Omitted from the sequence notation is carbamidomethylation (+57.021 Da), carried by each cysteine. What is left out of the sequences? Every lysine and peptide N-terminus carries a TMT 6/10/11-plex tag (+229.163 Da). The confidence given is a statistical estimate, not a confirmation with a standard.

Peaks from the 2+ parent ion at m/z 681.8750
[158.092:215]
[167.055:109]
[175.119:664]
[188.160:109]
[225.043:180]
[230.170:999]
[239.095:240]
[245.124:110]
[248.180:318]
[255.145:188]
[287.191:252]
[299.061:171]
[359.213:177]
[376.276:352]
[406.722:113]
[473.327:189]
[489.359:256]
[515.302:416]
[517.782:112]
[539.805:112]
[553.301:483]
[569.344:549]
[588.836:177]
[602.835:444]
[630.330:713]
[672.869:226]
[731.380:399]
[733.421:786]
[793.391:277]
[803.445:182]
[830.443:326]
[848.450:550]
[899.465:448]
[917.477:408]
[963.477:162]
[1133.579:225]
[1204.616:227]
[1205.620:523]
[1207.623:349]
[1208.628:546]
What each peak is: 175.119 [y1 +R], 733.421 [y7], 848.450 [y8 +D], 963.477 [y9 +D], 287.191 [b1 +G], 515.302 [b3 +LD], 630.330 [b4 +D], 731.380 [b5 +T], 830.443 [b6 +V], 917.477 [b7 +S], 158.092 [y1-17], 245.124 [y2-17], 899.465 [b7-18], 672.869 [precursor-18^2], 230.170 [tag ion]
Rank 1: GLDDTVSIASR (secure, 99%)
Mods: only the fixed ones; Molecular formula: C54[13C]4H100N15[15N]O21; Precursor error: +0.1 ppm; Explained intensity: 50%; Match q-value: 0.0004; Protein match: Msx2-interacting protein (SPEN, Q96T58); Location: 90-100; Species: Homo sapiens; Observed mass: 1361.735 Da; Residues whose order the peaks leave open: I8-S10

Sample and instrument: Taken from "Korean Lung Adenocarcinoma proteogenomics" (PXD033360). In terms of species, the sample is from Homo sapiens. Sample conditions: material: lung tissue; clinical group: never-smoker lung adenocarcinoma without EGFR or ALK alteration; extract: tryptic peptides, high-pH reversed-phase fraction, global proteome; fraction: 5. The protease used was trypsin. The fragmentation method was HCD, and the measurements were made on Q Exactive.